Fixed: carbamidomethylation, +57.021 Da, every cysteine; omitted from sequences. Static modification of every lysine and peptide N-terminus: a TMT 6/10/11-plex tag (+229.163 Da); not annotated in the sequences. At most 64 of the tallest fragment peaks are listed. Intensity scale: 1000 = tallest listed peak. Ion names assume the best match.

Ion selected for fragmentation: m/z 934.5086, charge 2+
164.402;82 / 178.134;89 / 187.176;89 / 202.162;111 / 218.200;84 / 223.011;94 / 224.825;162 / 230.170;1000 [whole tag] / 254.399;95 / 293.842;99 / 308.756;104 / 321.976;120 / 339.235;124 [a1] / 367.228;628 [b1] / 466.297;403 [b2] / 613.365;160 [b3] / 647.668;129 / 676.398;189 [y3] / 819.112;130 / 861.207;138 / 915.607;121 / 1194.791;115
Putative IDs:
* HVFYSTIDWNK (prob. 65%)
* none of these (prob. 35%)
Measured neutral mass: 1867.003 Da

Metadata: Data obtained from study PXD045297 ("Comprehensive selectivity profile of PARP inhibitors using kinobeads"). Taxon: Homo sapiens. Experimental condition: material: lysate mix of HEK293, K-562, HepG2 cells and placenta; method: kinobeads pull-down, TMT labelled. The digest was prepared with trypsin.